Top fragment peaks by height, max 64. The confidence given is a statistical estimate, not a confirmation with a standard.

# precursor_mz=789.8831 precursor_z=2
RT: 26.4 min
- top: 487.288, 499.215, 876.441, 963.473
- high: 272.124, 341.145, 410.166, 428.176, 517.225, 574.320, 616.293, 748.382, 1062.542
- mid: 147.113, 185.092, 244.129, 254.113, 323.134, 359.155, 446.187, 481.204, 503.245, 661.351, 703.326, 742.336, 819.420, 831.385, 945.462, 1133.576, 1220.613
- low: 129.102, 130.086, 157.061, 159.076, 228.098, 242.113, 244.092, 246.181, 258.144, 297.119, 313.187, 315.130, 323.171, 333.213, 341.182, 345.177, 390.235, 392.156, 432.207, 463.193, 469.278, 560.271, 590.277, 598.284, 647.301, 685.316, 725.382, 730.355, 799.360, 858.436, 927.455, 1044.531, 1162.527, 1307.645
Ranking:
1) (+42.01)-AASSSAVSGASSSPGSVK	very high, 99%
Modifications: acetylation on the N-terminus
Molecular formula: C63H107N19O28
Calculated mass: 1577.7533 Da
Error: -1.0 ppm
Share of listed intensity explained: 87%
Bond coverage: 16 of 17
Protein match: 2-oxoglutarate/malate translocase OMT (BN1205_021420, B6KDT4)
Location: 2-19
Protein's organism: Toxoplasma gondii
Observed mass: 1577.752 Da
Peak labels: 147.113 = y1 | 246.181 = y2 | 333.213 = y3 | 390.235 = y4 | 487.288 = y5 | 574.320 = y6 | 661.351 = y7 | 748.382 = y8 | 819.420 = y9 | 876.441 = y10 | 963.473 = y11 | 1062.542 = y12 | 1133.576 = y13 | 1220.613 = y14 | 1307.645 = y15 | 185.092 = b2 | 272.124 = b3 | 359.155 = b4 | 446.187 = b5 | 517.225 = b6 | 616.293 = b7 | 703.326 = b8 | 831.385 = b10 | 129.102 = y1-H2O | 130.086 = y1-NH3 | 469.278 = y5-H2O | 858.436 = y10-H2O | 945.462 = y11-H2O | 1044.531 = y12-H2O | 254.113 = b3-H2O | 341.145 = b4-H2O | 428.176 = b5-H2O | 499.215 = b6-H2O | 598.284 = b7-H2O | 685.316 = b8-H2O | 742.336 = b9-H2O | 244.129 = a3 | 159.076 = internal AS | 242.113 = internal SPG | 258.144 = internal SAV | 341.182 = internal PGSV | 345.177 = internal SSAV

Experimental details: Taxon: Toxoplasma gondii RH. Conditions of this sample: strain: RH Δku80 TATi; material: tachyzoites; treatment: biotin; dose: 150 µM; time: 24 h; medium: ED1 medium in human foreskin fibroblasts; extract: streptavidin pulldown. Peptides were produced with trypsin as the protease. For these measurements the instrument was Q Exactive.